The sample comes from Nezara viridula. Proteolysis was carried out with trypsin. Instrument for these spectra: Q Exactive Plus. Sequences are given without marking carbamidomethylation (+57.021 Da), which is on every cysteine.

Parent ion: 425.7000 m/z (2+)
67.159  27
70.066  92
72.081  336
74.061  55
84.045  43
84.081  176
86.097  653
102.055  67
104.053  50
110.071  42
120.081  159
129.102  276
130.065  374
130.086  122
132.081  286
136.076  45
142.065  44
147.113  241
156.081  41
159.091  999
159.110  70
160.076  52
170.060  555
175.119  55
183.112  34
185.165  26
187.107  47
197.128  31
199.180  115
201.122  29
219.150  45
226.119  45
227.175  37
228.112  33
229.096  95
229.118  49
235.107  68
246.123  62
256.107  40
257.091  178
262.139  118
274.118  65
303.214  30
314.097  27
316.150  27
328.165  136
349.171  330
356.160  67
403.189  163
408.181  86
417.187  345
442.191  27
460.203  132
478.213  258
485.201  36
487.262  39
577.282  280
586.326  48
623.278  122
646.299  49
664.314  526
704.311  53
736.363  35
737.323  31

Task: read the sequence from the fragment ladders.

The precursor is at m/z 425.7000, its charge is 2+, and its neutral mass is 849.385 Da.

Stepping through the y ions from the C-terminus, beginning from water plus a proton (19.018):
y1 147.113: +128.095 = K
y2 262.139: +115.026 = D
y3 349.171: +87.032 = S
y4 478.213: +129.042 = E
y5 577.282: +99.069 = V
y6 664.314: +87.032 = S
Remainder from the last y ion to MH+: 186.08 = W

Matched peptide: WSVESDK. Calculated mass: 849.387 Da.

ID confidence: 99%
Annotated peaks: [(147.11, "y1"), (262.14, "y2"), (349.17, "y3"), (478.21, "y4"), (577.28, "y5"), (664.31, "y6"), (274.12, "b2"), (129.10, "y1-H2O"), (130.09, "y1-NH3"), (460.20, "y4-H2O"), (646.30, "y6-H2O"), (256.11, "b2-H2O"), (246.12, "a2"), (417.19, "precursor-NH3²⁺"), (187.11, "internal SV"), (201.12, "internal VE-CO"), (229.12, "internal VE"), (316.15, "internal SVE"), (72.08, "immonium V"), (84.05, "immonium E-H2O"), (84.08, "immonium K-NH3"), (102.06, "immonium E"), (159.09, "immonium W")]